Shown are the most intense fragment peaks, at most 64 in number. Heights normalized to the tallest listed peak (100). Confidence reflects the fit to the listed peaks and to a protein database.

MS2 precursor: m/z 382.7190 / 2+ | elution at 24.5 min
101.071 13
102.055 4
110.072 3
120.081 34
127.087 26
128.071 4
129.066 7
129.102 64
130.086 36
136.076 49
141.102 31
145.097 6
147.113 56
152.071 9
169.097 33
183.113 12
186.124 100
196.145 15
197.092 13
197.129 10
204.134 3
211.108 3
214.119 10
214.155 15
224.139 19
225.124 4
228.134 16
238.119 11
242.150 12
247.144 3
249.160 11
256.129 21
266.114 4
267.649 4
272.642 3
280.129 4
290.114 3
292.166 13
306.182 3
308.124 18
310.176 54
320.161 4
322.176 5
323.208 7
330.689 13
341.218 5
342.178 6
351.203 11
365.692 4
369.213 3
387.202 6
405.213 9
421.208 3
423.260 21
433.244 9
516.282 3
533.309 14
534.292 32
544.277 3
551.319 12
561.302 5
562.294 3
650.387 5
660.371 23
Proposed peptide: VSFVQGK
Confidence: 0.40
Other candidates: anything else (confidence 0.60)
Precursor neutral mass: 763.423 Da
Identified fragments:
101.071 13 immonium Q
102.055 4 n/a
110.072 3 n/a
120.081 34 immonium F
127.087 26 n/a
128.071 4 n/a
129.066 7 n/a
129.102 64 y1-H2O
130.086 36 y1-NH3
136.076 49 n/a
141.102 31 n/a
145.097 6 n/a
147.113 56 y1
152.071 9 n/a
169.097 33 b2-H2O
183.113 12 n/a
186.124 100 y2-H2O
196.145 15 n/a
197.092 13 n/a
197.129 10 n/a
204.134 3 y2
211.108 3 n/a
214.119 10 n/a
214.155 15 n/a
224.139 19 n/a
225.124 4 n/a
228.134 16 n/a
238.119 11 n/a
242.150 12 n/a
247.144 3 n/a
249.160 11 n/a
256.129 21 n/a
266.114 4 n/a
267.649 4 n/a
272.642 3 n/a
280.129 4 n/a
290.114 3 n/a
292.166 13 n/a
306.182 3 a3
308.124 18 n/a
310.176 54 n/a
320.161 4 n/a
322.176 5 n/a
323.208 7 n/a
330.689 13 n/a
341.218 5 n/a
342.178 6 n/a
351.203 11 n/a
365.692 4 n/a
369.213 3 n/a
387.202 6 n/a
405.213 9 n/a
421.208 3 n/a
423.260 21 n/a
433.244 9 b4
516.282 3 n/a
533.309 14 a5
534.292 32 n/a
544.277 3 b5-NH3
551.319 12 n/a
561.302 5 b5
562.294 3 n/a
650.387 5 n/a
660.371 23 n/a

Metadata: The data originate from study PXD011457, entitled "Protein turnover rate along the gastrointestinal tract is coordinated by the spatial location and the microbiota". The sample analysed here came from Mus musculus. Sample details: fraction: SAX fraction pH 11. Proteins were proteolysed with trypsin. Fragmentation technique: HCD.